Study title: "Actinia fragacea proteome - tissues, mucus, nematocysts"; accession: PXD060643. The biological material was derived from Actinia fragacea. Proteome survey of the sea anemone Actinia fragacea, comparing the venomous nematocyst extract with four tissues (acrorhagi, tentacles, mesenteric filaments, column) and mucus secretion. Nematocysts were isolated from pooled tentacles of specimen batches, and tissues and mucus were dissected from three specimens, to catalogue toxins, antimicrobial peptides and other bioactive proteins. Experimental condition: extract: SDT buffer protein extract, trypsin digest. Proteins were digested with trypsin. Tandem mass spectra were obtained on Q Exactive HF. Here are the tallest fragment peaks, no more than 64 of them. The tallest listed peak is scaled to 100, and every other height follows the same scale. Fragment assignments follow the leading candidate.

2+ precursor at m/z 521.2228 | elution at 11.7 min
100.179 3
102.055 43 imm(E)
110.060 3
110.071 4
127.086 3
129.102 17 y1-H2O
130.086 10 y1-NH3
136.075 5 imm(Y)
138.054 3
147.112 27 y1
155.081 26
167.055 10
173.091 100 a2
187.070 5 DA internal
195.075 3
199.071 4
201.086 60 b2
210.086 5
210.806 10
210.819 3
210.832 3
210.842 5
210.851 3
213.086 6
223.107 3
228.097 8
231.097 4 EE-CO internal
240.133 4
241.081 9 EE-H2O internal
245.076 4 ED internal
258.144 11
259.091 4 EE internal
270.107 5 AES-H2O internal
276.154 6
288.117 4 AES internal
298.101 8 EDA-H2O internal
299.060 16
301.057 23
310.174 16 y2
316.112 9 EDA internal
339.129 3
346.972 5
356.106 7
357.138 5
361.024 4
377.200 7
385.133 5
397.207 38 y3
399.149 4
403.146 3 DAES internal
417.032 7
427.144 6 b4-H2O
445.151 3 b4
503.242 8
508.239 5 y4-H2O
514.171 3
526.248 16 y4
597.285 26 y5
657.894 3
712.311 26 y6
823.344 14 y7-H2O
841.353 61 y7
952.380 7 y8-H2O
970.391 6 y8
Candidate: AEEDAESYK [firm]
Elemental formula: C43H64N10O20; Theoretical neutral mass: 1040.4298 Da; Intensity explained: 71%; Bonds covered: 8 of 8; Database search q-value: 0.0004; Observed mass: 1040.431 Da; Residues whose order the peaks leave open: none